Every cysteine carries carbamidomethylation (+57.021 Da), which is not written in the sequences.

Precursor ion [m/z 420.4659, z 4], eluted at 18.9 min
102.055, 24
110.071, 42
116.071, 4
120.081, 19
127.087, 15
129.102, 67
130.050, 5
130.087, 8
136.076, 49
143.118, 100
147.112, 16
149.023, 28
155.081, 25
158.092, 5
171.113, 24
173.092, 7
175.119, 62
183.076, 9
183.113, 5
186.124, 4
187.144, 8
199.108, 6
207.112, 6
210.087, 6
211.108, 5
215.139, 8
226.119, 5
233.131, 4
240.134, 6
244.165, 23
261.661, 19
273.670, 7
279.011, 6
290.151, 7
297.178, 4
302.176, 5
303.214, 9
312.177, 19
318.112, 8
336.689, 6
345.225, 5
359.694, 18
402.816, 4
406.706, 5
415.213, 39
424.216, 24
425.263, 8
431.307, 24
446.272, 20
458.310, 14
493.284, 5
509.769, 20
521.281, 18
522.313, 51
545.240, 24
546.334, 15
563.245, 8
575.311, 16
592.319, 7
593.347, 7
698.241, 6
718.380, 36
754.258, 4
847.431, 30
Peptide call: SM(ox)TLGGVGLEGDDKKR, good
Modifications: oxidation on M2; Monoisotopic mass: 1677.8356 Da; Matched intensity: 32%; Cleavages seen: 8 of 15; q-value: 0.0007; Residues the ladder does not order: S1-T3, L4-G6, V7-L9, G11-D12
Peak annotations:
175.119 → y1
415.213 → y7-H2O++
718.380 → y6
847.431 → y7
545.240 → b6-H2O
102.055 → Imm-E
424.216 → y7++
431.307 → y3
359.694 → y6++
546.334 → y4
303.214 → y2
563.245 → b6
318.112 → b3-H2O
273.670 → y4++
336.689 → y13++++
240.134 → y6+++
158.092 → y1-NH3

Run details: In terms of species, the sample is from Phaeodactylum tricornutum. 20 µg protein stacked in NuPAGE gel, in-gel trypsin digestion, tip-based strong cation exchange into 4 fractions, C18 desalting; nanoLC (Reprosil C18, 140 min gradient) on Q Exactive HF, data-dependent MS/MS. Conditions of this sample: strain: Pt1 CCMP2561; material: cells; time: 7 days. Digestion of the proteins employed trypsin. Note that the data were acquired on Q Exactive HF with HCD fragmentation.